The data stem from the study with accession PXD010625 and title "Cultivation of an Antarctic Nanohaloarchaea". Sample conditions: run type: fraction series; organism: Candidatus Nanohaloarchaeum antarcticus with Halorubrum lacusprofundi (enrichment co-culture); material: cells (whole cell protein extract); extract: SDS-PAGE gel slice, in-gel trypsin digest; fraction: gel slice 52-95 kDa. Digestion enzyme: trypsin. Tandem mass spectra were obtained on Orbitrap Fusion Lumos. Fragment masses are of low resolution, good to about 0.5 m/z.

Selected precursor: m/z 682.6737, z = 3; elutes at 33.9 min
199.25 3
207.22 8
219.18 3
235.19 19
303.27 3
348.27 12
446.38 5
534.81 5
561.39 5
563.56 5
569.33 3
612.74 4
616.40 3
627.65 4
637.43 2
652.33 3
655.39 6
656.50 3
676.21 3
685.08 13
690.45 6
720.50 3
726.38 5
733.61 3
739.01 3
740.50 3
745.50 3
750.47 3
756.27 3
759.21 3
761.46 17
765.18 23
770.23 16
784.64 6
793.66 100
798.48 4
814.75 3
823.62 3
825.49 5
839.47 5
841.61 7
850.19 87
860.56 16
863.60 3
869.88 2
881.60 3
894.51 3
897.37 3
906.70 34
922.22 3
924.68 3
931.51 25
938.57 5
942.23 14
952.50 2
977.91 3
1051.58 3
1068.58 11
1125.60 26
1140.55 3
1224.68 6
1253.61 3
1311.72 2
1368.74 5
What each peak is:
- y4, 446.38
- y5 +D, 561.39
- y6 +E, 690.45
- y7 +A, 761.46
- y8 +V, 860.56
- y9 +A, 931.51
- y10 +H, 1068.58
- y10++, 534.81
- y11 +G, 1125.60
- y11++, 563.56
- y12 +V, 1224.68
- y13 +S, 1311.72
- y14 +G, 1368.74
- y14++, 685.08
- y15++ +C[+57.0215], 765.18
- y16++ +G, 793.66
- y17++ +L, 850.19
- y18++ +I, 906.70
- y19++ +A, 942.23
- b2 +YA, 235.19
- b3 +I, 348.27
- y10-NH3, 1051.58
- a2, 207.22
ID: YAILGC[+57.0215]GSVGHAVAEDLTGR
Conf.: high
Formula: C87H140N26O29S; Intensity explained: 74%; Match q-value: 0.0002; Neutral mass: 2044.999 Da; Order not shown by the fragments: L17-R20